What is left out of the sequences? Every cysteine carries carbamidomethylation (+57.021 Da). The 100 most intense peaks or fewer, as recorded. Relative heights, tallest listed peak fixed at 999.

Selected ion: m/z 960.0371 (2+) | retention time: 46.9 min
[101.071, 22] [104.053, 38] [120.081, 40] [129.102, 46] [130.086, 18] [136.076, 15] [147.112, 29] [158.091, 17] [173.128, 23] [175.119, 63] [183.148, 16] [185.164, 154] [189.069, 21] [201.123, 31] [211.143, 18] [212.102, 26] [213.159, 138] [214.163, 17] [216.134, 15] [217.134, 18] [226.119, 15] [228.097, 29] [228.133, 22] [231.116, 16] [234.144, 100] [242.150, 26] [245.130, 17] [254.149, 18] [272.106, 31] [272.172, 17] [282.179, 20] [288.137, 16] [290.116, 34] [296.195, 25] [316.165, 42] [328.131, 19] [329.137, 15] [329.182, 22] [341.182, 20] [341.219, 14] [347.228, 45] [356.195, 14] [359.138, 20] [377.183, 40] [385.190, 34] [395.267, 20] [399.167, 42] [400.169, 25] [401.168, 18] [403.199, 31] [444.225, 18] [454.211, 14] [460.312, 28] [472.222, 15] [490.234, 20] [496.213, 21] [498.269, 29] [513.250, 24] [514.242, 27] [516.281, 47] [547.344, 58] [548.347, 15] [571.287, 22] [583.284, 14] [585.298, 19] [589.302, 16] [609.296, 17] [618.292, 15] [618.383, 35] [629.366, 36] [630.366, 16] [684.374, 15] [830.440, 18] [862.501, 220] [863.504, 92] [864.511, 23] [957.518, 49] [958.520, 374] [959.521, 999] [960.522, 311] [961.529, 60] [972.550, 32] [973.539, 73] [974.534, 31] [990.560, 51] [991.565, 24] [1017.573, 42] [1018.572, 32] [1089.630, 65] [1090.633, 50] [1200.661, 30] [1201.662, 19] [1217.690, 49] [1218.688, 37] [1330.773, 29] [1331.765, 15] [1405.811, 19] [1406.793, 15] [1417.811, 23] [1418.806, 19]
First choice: LVMGTSLQVQPFASLISK, very strong
Modifications: none
Error: -0.1 ppm
Explained intensity: 46%
Bonds covered: 13 of 17
From protein: NAD-dependent protein deacetylase sirtuin-2 (SIRT2, Q8IXJ6)
Protein positions: 258-275
Species: Homo sapiens
Observed mass: 1918.060 Da
Ions assigned: 147.112 y1 +K, 234.144 y2 +S, 347.228 y3 +I, 460.312 y4 +L, 547.344 y5 +S, 618.383 y6 +A, 862.501 y8 +PF, 990.560 y9 +Q, 1089.630 y10 +V, 1217.690 y11 +Q, 1330.773 y12 +L, 1417.811 y13 +S, 213.159 b2 +LV, 589.302 b6, 830.440 b8 +LQ, 129.102 y1-H2O, 130.086 y1-NH3, 216.134 y2-H2O, 972.550 y9-H2O, 973.539 y9-NH3, 1200.661 y11-NH3, 571.287 b6-H2O, 684.374 b7-H2O, 185.164 a2, 173.128 int SL-CO, 189.069 int MG, 201.123 int SL, 217.134 int PF-CO, 226.119 int QP, 228.133 int QV, 231.116 int VM, 242.150 int LQ, 245.130 int PF, 272.106 int MGT-H2O, 288.137 int VMG, 290.116 int MGT, 316.165 int PFA, 329.182 int SLQ, 341.219 int LQV, 356.195 int QVQ, 403.199 int PFAS, 444.225 int QPFA, 516.281 int PFASL, 629.366 int PFASLI, 101.071 Imm-Q, 104.053 Imm-M, 120.081 Imm-F, 214.163 b2 isotope, 548.347 y5 isotope, 630.366 int PFASLI isotope, 863.504 y8 isotope, 864.511 y8 2nd isotope, 974.534 y9-NH3 isotope, 991.565 y9 isotope, 1090.633 y10 isotope, 1201.662 y11-NH3 isotope, 1218.688 y11 isotope, 1331.765 y12 isotope, 1418.806 y13 isotope

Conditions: The sample was sourced from Homo sapiens. For these spectra the fragmentation method was HCD.